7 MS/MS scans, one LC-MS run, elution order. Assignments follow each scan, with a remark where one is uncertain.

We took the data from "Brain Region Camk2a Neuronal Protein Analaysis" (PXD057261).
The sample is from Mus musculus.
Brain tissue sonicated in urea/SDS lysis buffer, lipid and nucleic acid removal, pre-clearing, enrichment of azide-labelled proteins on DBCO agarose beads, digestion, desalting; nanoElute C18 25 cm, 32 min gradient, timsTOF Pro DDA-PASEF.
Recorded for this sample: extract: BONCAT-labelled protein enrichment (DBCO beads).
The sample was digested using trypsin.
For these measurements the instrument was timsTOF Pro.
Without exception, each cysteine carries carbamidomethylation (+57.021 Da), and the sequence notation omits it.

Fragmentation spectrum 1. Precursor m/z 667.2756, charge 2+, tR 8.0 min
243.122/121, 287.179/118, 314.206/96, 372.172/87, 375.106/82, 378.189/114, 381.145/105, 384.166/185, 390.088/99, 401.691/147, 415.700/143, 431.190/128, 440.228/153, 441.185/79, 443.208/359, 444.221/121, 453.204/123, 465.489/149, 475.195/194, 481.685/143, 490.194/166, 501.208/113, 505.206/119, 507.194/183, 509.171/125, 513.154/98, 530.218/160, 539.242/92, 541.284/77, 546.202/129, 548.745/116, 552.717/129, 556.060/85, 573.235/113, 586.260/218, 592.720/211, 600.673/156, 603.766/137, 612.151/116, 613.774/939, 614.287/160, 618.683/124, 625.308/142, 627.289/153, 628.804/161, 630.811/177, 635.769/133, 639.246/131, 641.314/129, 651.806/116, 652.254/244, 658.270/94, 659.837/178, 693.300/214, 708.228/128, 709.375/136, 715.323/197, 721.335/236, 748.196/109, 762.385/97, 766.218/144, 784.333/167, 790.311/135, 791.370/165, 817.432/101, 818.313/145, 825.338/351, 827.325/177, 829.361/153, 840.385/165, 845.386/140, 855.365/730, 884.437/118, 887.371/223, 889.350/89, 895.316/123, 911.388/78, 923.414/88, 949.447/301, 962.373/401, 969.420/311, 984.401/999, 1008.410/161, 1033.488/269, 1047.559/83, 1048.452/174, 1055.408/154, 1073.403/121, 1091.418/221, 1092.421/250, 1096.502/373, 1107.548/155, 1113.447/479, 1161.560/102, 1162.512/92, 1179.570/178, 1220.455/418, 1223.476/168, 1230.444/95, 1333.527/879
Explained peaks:
* 962.37 = y7
* 481.69 = y7^2
* 1091.42 = y8
* 546.20 = y8^2
* 1220.46 = y9
* 372.17 = b3
* 443.21 = b4
* 895.32 = b7
* 1073.40 = y8-H2O
* 658.27 = p-H2O^2
* 1333.53 = p
* 1092.42 = y8+i
Peptide: IEEACEM[Dioxidation]YTR - 35%

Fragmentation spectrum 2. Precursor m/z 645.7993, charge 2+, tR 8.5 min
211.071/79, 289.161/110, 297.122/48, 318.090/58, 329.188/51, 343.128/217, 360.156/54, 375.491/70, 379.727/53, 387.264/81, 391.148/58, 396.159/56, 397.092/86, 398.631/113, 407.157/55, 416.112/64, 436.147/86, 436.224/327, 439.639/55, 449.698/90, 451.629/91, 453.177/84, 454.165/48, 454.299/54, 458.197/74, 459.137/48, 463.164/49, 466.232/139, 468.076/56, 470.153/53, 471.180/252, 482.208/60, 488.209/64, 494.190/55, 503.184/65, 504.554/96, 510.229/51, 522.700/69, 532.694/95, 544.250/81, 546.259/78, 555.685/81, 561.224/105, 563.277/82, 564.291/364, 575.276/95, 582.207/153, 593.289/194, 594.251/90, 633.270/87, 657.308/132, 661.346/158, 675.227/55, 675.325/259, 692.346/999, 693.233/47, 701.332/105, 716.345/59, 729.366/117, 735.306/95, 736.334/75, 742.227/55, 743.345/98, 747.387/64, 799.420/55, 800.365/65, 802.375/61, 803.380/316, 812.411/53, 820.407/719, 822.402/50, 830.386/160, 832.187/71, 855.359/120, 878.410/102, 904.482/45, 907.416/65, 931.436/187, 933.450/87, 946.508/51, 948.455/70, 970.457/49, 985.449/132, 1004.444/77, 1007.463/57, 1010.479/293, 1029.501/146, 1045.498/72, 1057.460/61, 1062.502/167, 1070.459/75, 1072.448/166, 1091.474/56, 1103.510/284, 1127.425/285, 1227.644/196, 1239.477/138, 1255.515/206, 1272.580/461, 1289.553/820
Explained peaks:
* 289.16 = y2
* 436.22 = y3
* 564.29 = y4
* 692.35 = y5
* 820.41 = y6
* 948.46 = y7
* 1062.50 = y8
* 343.13 = b3
* 471.18 = b4
* 855.36 = b7
* 675.33 = y5-NH3
* 803.38 = y6-NH3
* 931.44 = y7-NH3
* 1045.50 = y8-NH3
* 211.07 = b2-H2O
* 453.18 = b4-H2O
* 454.17 = b4-NH3
* 582.21 = b5-NH3
Peptide: [Formyl]-EANQQQQFNR - 85%
Elemental formula: C52H79N19O20
Precursor error: +7.1 ppm
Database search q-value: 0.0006
Taxon: Mus musculus

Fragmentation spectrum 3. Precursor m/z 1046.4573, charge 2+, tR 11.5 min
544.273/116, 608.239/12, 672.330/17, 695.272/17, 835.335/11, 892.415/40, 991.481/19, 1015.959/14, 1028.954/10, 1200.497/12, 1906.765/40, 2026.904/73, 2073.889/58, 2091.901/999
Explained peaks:
* 544.27 = y5
* 672.33 = y6
* 892.42 = y8
* 991.48 = y9
* 608.24 = b5
* 695.27 = b6
* 1200.50 = b11
* 835.34 = b8-H2O
* 2091.90 = p
Peptide: ALMM[Dioxidation]ESGTTM[Oxidation]VGYQPQGDK - 20% / ALM[Dioxidation]MESGTTM[Oxidation]VGYQPQGDK - 15%
These differ only in where the modification sits.

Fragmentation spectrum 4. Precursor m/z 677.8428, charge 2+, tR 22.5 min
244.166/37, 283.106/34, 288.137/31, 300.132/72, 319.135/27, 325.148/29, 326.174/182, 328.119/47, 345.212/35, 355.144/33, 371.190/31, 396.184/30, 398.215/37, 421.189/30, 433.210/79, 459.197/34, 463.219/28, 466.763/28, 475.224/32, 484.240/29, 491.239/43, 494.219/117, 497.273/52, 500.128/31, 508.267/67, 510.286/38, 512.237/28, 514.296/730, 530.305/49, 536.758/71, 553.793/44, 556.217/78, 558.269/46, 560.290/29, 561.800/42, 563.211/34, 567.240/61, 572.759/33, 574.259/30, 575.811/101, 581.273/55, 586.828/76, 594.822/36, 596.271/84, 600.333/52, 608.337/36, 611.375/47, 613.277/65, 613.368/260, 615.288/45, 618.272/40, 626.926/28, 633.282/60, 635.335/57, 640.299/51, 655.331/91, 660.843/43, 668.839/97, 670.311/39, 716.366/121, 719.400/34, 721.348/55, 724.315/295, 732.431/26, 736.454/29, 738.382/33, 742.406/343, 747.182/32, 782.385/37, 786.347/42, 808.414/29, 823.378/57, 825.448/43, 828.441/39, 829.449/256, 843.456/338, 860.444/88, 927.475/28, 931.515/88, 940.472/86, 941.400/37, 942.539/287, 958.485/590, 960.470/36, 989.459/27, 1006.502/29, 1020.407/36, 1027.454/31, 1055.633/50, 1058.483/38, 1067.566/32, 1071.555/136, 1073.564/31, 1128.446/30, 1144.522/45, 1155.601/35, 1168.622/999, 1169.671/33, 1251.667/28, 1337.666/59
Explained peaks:
* 514.30 = y4
* 613.37 = y5
* 742.41 = y6
* 843.46 = y7
* 958.49 = y8
* 1071.56 = y9
* 1168.62 = y10
* 635.34 = y11^2
* 512.24 = b5
* 613.28 = b6
* 497.27 = y4-NH3
* 825.45 = y7-H2O
* 940.47 = y8-H2O
* 575.81 = y10-H2O^2
* 1251.67 = y11-H2O
* 494.22 = b5-H2O
* 724.32 = b7-H2O
* 823.38 = b8-H2O
* 484.24 = a5
* 668.84 = p-H2O^2
* 655.33 = int. PLDTEV
Peptide: [Formyl]-GTPLDTEVPLER - 85%
Elemental formula: C58H95N15O22
Precursor error: -4.8 ppm
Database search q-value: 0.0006

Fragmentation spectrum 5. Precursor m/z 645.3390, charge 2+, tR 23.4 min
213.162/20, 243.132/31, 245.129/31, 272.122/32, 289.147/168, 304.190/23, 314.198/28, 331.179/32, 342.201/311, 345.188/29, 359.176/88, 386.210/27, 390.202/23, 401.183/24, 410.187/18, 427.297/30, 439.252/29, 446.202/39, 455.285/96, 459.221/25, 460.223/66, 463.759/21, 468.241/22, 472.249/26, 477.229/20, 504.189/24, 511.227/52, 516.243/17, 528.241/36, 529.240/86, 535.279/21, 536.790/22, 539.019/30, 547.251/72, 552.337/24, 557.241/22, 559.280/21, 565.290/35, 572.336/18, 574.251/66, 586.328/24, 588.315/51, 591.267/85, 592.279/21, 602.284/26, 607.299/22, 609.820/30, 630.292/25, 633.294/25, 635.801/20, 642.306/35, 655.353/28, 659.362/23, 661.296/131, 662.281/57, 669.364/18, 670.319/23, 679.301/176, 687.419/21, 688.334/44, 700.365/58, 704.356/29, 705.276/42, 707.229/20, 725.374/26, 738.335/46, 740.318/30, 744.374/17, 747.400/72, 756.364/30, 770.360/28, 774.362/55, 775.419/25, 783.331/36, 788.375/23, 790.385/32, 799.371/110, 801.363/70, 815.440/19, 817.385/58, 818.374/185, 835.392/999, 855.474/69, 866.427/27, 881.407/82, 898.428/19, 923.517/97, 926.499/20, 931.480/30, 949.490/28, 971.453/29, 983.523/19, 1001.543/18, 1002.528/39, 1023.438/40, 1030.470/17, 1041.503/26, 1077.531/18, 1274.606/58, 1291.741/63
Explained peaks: none
Peptide: no peptide assigned

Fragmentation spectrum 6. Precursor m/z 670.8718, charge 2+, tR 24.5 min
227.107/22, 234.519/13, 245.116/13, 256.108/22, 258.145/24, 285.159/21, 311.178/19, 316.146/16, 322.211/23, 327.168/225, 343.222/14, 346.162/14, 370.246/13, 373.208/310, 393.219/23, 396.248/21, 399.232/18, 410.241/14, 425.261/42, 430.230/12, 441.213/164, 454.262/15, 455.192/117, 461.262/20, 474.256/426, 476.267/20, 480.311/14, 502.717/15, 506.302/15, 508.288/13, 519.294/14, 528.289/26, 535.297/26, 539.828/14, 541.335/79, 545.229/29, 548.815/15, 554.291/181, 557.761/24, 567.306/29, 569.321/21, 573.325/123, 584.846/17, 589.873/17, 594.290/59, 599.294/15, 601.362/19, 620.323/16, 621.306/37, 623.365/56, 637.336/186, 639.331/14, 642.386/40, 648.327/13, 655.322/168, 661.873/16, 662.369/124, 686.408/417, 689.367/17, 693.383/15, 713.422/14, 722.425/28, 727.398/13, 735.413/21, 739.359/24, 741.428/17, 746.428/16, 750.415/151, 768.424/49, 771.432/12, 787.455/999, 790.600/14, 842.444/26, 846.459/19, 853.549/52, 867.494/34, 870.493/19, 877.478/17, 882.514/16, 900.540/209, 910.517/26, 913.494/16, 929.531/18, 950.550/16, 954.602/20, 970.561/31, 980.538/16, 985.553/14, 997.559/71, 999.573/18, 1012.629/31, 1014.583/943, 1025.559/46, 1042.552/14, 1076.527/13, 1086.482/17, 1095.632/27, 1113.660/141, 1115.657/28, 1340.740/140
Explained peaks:
* 373.21 = y3
* 474.26 = y4
* 573.33 = y5
* 686.41 = y6
* 787.46 = y7
* 900.54 = y8
* 1014.58 = y9
* 1113.66 = y10
* 327.17 = b4
* 441.21 = b5
* 554.29 = b6
* 768.42 = b8
* 867.49 = b9
* 258.15 = y2-H2O
* 997.56 = y9-NH3
* 1095.63 = y10-H2O
* 548.82 = y10-NH3^2
* 637.34 = b7-H2O
* 750.42 = b8-H2O
* 661.87 = p-H2O^2
* 1340.74 = p
Peptide: [Formyl]-GAAVNLTLVTPEK - 85%
Elemental formula: C59H101N15O20
Precursor error: -4.2 ppm
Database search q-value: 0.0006

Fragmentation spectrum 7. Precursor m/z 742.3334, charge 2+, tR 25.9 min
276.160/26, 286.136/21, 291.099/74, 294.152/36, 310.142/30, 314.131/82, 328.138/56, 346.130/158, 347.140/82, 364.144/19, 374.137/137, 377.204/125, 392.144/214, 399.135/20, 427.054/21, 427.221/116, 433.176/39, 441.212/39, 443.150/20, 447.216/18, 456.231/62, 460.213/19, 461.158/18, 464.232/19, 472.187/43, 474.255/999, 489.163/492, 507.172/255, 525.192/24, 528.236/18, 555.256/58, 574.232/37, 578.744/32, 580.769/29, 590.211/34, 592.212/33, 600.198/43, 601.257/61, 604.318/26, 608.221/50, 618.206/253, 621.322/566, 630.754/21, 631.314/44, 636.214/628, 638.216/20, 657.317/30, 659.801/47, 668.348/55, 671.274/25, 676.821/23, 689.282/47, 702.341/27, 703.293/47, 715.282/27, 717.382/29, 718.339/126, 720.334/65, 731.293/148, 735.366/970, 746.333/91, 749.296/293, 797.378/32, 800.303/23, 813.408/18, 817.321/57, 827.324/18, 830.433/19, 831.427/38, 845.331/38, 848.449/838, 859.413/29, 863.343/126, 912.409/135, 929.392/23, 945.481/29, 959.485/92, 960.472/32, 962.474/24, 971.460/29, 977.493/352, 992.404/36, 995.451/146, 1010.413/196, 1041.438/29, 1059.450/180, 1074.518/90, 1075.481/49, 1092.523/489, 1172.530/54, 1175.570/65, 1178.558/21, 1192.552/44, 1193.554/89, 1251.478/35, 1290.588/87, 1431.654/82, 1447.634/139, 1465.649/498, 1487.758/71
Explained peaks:
* 276.16 = y2
* 377.20 = y3
* 474.26 = y4
* 621.32 = y5
* 735.37 = y6
* 848.45 = y7
* 977.49 = y8
* 1092.52 = y9
* 1193.55 = y10
* 291.10 = b2
* 392.14 = b3
* 507.17 = b4
* 636.21 = b5
* 749.30 = b6
* 863.34 = b7
* 1010.41 = b8
* 718.34 = y6-NH3
* 830.43 = y7-H2O
* 831.43 = y7-NH3
* 959.49 = y8-H2O
* 960.47 = y8-NH3
* 1074.52 = y9-H2O
* 1075.48 = y9-NH3
* 1175.57 = y10-H2O
* 1290.59 = y11-H2O
* 374.14 = b3-H2O
* 489.16 = b4-H2O
* 618.21 = b5-H2O
* 731.29 = b6-H2O
* 845.33 = b7-H2O
* 992.40 = b8-H2O
* 364.14 = a3
* 608.22 = a5
Peptide: [Formyl]-FDTDELNFPTEK - 90%
Elemental formula: C66H94N14O25
Precursor error: +0.5 ppm
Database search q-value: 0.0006
Taxon: Mus musculus